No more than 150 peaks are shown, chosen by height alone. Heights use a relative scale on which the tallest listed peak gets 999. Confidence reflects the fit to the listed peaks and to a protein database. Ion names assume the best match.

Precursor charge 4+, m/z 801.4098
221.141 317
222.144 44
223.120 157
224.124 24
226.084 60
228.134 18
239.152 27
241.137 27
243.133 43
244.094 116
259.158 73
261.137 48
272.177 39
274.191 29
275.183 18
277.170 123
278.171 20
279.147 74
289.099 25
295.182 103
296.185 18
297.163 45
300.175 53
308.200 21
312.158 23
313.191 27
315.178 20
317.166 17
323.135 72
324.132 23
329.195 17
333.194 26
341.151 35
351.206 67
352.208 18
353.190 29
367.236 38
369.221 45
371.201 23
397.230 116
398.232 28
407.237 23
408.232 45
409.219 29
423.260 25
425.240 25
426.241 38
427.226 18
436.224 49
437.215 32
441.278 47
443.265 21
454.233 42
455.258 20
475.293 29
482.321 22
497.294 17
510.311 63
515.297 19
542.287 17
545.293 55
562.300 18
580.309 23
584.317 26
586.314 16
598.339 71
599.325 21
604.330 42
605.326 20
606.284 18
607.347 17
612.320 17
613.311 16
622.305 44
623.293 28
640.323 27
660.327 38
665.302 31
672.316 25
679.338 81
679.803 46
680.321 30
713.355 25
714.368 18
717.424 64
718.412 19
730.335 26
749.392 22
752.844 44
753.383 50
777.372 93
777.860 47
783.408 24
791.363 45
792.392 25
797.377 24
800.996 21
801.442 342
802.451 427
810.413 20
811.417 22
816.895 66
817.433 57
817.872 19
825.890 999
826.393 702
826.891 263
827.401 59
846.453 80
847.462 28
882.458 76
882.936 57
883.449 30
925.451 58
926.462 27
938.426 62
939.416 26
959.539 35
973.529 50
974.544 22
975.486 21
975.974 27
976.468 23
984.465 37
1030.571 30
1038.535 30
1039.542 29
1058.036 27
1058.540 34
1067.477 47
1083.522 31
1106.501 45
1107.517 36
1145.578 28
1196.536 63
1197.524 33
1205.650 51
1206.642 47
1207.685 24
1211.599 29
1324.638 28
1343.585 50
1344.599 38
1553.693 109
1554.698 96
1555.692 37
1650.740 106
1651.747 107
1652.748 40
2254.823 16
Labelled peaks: 475.29 (y4), 604.33 (y5 +E), 717.42 (y6 +I), 846.45 (y7 +E), 959.54 (y8 +L), 1030.57 (y9 +A), 580.31 (b5), 810.41 (b7 +VM), 925.45 (b8 +D), 1038.54 (b9 +L), 713.36 (b12(2+) +C[Carbamidomethyl]QV), 586.31 (y5-H2O), 749.39 (y13-H2O(2+)), 562.30 (b5-H2O), 792.39 (b7-H2O), 847.46 (y7 M+1), 926.46 (b8 M+1), 1039.54 (b9 M+1)
Proposed sequence: IHESIVMDLC[Carbamidomethyl]QVFDQELDALEIETVQK (fairly confident, 90%)
Formula: C139H224N34O48S2
Theoretical neutral mass: 3201.5574 Da
Precursor mass error: +16.4 ppm
Source protein: Pre-mRNA-processing-splicing factor 8 (PRPF8, Q6P2Q9)
Protein positions: 1585-1611
Protein's organism: Homo sapiens
Neutral mass: 3201.610 Da

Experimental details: The sample under study is from Homo sapiens. Conditions of this sample: strain: HK-2; material: cells; treatment: sodium oxalate. Proteins were cut into peptides with trypsin. The instrument was Q Exactive, and the fragmentation method was HCD.